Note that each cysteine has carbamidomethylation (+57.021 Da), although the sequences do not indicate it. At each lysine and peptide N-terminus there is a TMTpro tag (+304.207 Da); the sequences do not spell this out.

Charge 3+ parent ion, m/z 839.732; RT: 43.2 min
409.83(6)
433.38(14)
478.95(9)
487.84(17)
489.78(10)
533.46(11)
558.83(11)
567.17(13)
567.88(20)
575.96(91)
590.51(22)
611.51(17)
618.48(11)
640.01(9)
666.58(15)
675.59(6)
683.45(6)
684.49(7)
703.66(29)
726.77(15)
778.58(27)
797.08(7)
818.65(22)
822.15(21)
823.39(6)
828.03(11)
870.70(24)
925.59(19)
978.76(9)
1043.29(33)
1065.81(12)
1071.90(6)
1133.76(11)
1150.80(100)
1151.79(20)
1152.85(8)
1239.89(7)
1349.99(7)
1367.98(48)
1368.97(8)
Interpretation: SVVIDCSSSQPQFCNAGSNR
Confidence: 0.99
Mods: only the fixed ones | Molecular formula: C96[13C]7H166N30[15N]2O37S2 | Theoretical neutral mass: 2516.1709 Da | Intensity explained: 76% | Backbone bonds with an ion: 13 of 19 | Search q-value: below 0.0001 | Observed mass: 2516.174 Da | Order taken from the database: S1-V3, P11-Q12, N15-A16, S18-R20
Interpreted peaks: 433.38 = y4+, 618.48 = y6+, 778.58 = y7+, 925.59 = y8+, 1150.80 = y10+, 575.96 = y10++, 640.01 = y11++, 683.45 = y12++, 590.51 = b3+, 703.66 = b4+, 818.65 = b5+, 409.83 = b5++, 978.76 = b6+, 1065.81 = b7+, 533.46 = b7++, 1239.89 = b9+, 1367.98 = b10+, 684.49 = b10++, 797.08 = b12++, 870.70 = b13++, 1043.29 = b16++, 1071.90 = b17++, 567.17 = y10-H2O++, 1349.99 = b10-H2O+, 1151.79 = y10+ 13C, 1368.97 = b10+ 13C

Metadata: The material is from Homo sapiens. Sample details: strain: Ramos; material: cells. Cleavage enzyme: trypsin. Peptide fragmentation: CID. Fragment tolerance: 0.5 m/z.